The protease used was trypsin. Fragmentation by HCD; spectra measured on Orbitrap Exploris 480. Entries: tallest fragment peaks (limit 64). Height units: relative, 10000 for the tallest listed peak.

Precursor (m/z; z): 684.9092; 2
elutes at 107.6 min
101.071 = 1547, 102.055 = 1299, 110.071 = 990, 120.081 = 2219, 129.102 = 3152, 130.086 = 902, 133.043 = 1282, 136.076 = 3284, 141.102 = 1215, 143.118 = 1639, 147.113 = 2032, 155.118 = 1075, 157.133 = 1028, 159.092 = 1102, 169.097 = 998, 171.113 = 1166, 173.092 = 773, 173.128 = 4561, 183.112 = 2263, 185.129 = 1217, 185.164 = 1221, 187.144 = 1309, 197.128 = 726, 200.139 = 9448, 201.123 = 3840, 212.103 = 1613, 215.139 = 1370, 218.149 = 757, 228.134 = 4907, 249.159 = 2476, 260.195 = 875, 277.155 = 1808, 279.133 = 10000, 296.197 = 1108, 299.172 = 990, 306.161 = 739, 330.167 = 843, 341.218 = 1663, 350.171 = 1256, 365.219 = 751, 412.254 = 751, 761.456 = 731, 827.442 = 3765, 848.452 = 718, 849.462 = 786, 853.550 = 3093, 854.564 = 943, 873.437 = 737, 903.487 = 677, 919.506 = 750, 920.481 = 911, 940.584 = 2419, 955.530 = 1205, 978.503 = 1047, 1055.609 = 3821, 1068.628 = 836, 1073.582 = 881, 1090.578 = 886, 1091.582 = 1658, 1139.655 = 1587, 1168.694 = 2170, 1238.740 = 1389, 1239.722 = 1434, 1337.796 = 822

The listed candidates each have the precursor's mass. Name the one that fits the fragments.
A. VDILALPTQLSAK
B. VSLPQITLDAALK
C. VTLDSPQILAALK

VTLDSPQILAALK, option C. Ion matches (b and y): 2 for A, 2 for B and 7 for C.

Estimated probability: 99%
What each peak is: {"Imm-Q": 101.071, "y1-H2O": 129.102, "y1-NH3": 130.086, "y1": 147.113, "a2": 173.128, "b2-H2O": 183.112, "b2": 201.123, "y2": 260.195, "b3-H2O": 296.197, "int(TLD)": 330.167, "y8": 853.550, "y9": 940.584, "y10": 1055.609, "y11": 1168.694}
Apparently also in the isolation window: NIIANPNC(cam)STAQLVVALKPLHDFAK (4+), giving y2 218.149, b2 228.134, b3 341.218, y3 365.219, b4 412.254, y7 827.442, y8 955.530, y10 1139.655, y12 1337.796